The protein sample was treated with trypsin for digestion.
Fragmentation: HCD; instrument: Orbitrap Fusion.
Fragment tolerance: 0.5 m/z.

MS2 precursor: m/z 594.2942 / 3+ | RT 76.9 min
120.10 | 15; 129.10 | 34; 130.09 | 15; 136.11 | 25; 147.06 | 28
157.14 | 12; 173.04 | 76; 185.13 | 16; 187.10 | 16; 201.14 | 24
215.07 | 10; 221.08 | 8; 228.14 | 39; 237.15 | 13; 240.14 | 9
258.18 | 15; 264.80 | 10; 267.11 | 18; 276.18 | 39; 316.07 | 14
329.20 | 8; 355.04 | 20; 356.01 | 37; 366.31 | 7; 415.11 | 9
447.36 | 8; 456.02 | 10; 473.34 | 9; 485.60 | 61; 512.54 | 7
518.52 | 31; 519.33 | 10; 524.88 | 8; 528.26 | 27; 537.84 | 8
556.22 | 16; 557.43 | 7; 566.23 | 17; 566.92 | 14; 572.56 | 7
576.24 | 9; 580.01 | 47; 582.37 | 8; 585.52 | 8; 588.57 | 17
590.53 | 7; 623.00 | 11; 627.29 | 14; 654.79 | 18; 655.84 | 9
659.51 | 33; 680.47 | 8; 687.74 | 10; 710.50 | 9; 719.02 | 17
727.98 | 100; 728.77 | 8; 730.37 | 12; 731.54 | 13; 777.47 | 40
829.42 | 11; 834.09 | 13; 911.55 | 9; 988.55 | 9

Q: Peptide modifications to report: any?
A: Yes, the peptide is modified: carbamylation on the N-terminus.

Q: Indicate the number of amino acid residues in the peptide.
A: It has 14 residues.

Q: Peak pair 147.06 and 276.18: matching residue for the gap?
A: The gap is 129.12, which matches glutamate (E), residue mass 129.04.

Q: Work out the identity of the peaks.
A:
120.10,Imm-F
129.10,y1-H2O
136.11,Imm-Y
147.06,y1
228.14,b2
258.18,y2-H2O
276.18,y2
356.01,y5++
485.60,y11+++
588.57,p-H2O+++
659.51,y10++
680.47,b6
687.74,b11++
710.50,y5
727.98,y11++
777.47,y12++
834.09,y13++
988.55,y7

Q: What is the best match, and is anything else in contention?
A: (+43.01)-ALVHESIYDRFMEK (0.85); none of these (0.15)

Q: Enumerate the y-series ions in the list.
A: y1, y2, y5, y7, y10, y11, y12 and y13.

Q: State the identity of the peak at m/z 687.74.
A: The signal at m/z 687.74 corresponds to b11++, namely the first 11 residues (ALVHESIYDRF), charge 2+.

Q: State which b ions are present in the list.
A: b2, b6 and b11.